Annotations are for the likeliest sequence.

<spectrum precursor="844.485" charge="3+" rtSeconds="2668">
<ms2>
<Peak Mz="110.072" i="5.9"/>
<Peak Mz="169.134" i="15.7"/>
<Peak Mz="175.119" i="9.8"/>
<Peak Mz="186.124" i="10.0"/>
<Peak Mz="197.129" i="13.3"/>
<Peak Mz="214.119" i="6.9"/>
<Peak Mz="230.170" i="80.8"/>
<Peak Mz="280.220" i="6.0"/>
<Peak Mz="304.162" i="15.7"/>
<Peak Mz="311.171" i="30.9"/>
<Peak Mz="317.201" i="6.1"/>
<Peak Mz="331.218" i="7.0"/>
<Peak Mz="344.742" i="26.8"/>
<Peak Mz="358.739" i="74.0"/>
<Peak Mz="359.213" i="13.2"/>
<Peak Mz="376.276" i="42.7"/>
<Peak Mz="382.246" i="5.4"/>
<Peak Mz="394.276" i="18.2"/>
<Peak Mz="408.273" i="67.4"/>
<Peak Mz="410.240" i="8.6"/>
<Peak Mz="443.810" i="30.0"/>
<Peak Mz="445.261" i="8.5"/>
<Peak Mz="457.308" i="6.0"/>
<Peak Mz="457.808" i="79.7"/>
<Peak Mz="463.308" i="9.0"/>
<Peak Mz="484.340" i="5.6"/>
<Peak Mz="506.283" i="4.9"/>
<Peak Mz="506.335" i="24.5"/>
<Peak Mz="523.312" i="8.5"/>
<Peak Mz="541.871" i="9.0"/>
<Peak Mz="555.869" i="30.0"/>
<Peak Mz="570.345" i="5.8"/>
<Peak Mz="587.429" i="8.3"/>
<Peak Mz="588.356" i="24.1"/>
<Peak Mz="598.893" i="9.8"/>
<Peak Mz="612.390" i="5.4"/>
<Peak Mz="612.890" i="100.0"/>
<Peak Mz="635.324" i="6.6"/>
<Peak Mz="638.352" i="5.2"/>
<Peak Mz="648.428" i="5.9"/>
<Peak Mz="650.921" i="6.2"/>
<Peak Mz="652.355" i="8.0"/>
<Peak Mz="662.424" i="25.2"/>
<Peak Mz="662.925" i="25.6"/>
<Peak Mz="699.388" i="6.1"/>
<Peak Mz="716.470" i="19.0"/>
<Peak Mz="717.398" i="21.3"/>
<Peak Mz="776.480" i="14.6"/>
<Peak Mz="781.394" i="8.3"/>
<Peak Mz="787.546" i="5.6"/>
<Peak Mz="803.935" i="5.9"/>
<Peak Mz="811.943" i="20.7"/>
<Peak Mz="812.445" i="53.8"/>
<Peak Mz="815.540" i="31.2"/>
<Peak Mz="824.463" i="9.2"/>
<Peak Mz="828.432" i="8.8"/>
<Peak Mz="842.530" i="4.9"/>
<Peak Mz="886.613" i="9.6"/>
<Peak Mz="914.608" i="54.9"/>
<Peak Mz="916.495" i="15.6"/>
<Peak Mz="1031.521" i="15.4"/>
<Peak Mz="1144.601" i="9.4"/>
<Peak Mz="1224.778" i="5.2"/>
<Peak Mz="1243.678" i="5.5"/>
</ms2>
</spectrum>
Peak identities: 169.134 (int(VP-CO)), 186.124 (int(VN-CO)), 197.129 (int(VP)), 214.119 (int(VN)), 230.170 (cleaved tag), 311.171 (int(PVN)), 358.739 (b2^2), 376.276 (y1), 408.273 (b3^2), 410.240 (int(VPVN)), 457.808 (b4^2), 506.283 (y2-NH3), 506.335 (b5^2), 523.312 (y2), 555.869 (b6^2), 587.429 (b1), 588.356 (y3-CH4SO), 612.890 (b7^2), 635.324 (y3-NH3), 638.352 (int(PVNVLD)), 652.355 (y3), 662.424 (b8^2), 662.925 (b8^2 13C), 716.470 (b2), 717.398 (y4-CH4SO), 776.480 (b10^2), 781.394 (y4), 787.546 (a3), 815.540 (b3), 886.613 (a4), 914.608 (b4), 916.495 (y6-CH4SO), 1031.521 (y7-CH4SO), 1144.601 (y8-CH4SO), 1224.778 (b7), 1243.678 (y9-CH4SO)
Candidate sequences:
  [+229.1629]-K[+229.1629]EVVPVNVLDAQEEM[+15.9949]K[+229.1629] (99%)
Modifications: a TMT 6/10/11-plex tag on the N-terminus, a TMT 6/10/11-plex tag on K1, oxidation on M15 and a TMT 6/10/11-plex tag on K16 | Chemical formula: C103[13C]12H194N23[15N]3O34S | Calculated monoisotopic mass: 2530.4285 Da | Explained intensity: 74% | Bond coverage: 13 of 15 | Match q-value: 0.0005 | Order taken from the database: L9-D10, A11-Q12

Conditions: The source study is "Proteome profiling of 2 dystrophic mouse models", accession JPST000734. Derived from Mus musculus. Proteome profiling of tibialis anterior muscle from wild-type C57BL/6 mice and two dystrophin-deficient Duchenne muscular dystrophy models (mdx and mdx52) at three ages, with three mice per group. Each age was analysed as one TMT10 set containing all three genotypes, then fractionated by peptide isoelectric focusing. Experimental condition: strain: C57BL/6 background; material: tibialis anterior muscle; health: mixed: healthy and Duchenne muscular dystrophy models; multiplexed genotypes: wild type, mdx, mdx52 (3 mice each); fraction: IEF fraction 47. The proteins were cleaved with trypsin. Recorded with HCD fragmentation (instrument: Q Exactive).